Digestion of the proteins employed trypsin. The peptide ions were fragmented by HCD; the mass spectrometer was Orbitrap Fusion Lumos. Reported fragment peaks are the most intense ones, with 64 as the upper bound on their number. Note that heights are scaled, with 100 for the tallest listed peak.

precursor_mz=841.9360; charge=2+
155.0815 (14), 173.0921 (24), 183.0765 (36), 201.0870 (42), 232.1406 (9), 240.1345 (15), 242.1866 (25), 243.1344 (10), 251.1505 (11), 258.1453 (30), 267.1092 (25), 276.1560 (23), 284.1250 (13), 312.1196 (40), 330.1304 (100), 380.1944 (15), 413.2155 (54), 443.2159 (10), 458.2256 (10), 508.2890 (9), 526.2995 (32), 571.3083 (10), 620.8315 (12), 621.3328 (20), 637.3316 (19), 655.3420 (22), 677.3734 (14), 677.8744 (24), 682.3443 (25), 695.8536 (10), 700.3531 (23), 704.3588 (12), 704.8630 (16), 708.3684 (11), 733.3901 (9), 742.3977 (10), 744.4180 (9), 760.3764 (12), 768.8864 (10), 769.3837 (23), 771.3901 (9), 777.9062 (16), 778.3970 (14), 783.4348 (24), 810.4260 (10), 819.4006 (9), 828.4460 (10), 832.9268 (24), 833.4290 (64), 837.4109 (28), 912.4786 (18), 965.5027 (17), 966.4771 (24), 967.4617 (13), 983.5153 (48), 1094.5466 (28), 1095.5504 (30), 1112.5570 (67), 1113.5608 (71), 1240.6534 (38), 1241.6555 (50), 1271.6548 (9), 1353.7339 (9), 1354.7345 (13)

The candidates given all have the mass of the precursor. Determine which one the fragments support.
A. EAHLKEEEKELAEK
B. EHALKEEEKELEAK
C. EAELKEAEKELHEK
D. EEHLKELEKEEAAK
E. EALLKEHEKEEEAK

Answer: C

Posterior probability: 99%
Assignments:
173.0921	a2
183.0765	b2-H2O
201.0870	b2
242.1866	LK internal
243.1344	EL internal
251.1505	LH internal
258.1453	y2-H2O
267.1092	HE internal
276.1560	y2
312.1196	b3-H2O
330.1304	b3
380.1944	ELH internal
413.2155	y3
443.2159	b4
458.2256	KEAE internal
508.2890	y4-H2O
526.2995	y4
571.3083	b5
620.8315	y10++
637.3316	y5-H2O
655.3420	y5
677.3734	y11++
682.3443	b6-H2O
695.8536	b12-NH3++
700.3531	b6
704.3588	b12++
704.8630	b12++ isotope
760.3764	b13-NH3++
768.8864	b13++
771.3901	b7
783.4348	y6
832.9268	prec-H2O++
833.4290	prec-NH3++
912.4786	y7
965.5027	y8-H2O
983.5153	y8
1094.5466	y9-H2O
1095.5504	y9-H2O isotope
1112.5570	y9
1113.5608	y9 isotope
1240.6534	y10
1241.6555	y10 isotope
1353.7339	y11
1354.7345	y11 isotope